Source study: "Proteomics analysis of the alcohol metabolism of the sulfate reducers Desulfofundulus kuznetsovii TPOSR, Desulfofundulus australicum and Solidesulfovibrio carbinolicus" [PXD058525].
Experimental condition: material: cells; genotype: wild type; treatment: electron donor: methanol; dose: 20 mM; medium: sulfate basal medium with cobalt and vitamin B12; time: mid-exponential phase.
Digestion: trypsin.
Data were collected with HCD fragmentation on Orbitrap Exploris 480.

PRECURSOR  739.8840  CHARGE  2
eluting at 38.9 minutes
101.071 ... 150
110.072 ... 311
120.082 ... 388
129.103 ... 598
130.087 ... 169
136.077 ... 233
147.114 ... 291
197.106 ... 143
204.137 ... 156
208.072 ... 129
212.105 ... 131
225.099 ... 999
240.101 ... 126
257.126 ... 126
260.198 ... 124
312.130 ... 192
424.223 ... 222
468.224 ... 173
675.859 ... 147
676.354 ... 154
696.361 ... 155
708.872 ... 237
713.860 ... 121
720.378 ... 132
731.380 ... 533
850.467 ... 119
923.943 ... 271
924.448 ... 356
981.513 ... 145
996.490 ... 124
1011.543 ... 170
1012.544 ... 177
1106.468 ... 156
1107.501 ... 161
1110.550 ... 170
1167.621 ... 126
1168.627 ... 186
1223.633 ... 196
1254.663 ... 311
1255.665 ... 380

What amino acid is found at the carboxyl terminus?
The residue is lysine (K).

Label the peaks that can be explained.
147.11 y1 +K, 260.20 y2 +L, 1011.54 y9, 1167.62 y11 +GV, 1254.66 y12 +S, 696.36 y13 2+ +H, 225.10 b2 +SH, 312.13 b3 +S, 468.22 b5 +GV, 1106.47 b11, 129.10 y1-H2O, 130.09 y1-NH3, 197.11 a2, 110.07 imm(H), 120.08 imm(F), 1012.54 y9 isotope, 1255.67 y12 isotope

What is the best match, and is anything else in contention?
1) SHSGVASMMFAILK (0.99)
Likely interfering peptide: QQLEMAELLGYGK/2 at m/z 740.39, with 257.13 b2, 424.22 y4, 850.47 y8, 981.51 y9, 1110.55 y10, 1223.63 y11